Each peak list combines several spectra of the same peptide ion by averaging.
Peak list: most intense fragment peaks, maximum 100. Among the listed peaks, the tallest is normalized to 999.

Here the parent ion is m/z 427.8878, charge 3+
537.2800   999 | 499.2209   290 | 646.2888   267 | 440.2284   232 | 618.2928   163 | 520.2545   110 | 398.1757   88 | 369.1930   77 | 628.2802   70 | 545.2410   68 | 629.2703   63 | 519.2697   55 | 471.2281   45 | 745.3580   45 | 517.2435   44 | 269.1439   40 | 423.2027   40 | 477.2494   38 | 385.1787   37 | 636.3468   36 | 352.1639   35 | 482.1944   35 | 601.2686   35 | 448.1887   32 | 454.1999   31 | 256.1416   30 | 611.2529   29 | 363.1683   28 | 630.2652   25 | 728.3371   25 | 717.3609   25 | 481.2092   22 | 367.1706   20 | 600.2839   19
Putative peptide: TPWNFVPAGHR
Confidence: 0.99
Lower-ranked matches: n/a
Calculated monoisotopic mass: 1280.6414 Da | Backbone bonds with an ion: 6 of 10
Fragment assignments:
y5++ 269.1439
y3-NH3 352.1639
internal PAGH 363.1683
b3-H2O 367.1706
y3 369.1930
b3 385.1787
internal PWN 398.1757
y4-NH3 423.2027
y4 440.2284
internal WNF 448.1887
a4 471.2281
b4-H2O 481.2092
b4-NH3 482.1944
b4 499.2209
y5-NH3 520.2545
y5 537.2800
internal PWNF 545.2410
a5 618.2928
b5-H2O 628.2802
y6 636.3468
b5 646.2888
a6 717.3609
b6 745.3580

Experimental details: Organism(s): Zea mays. MS/MS fragmentation: CID.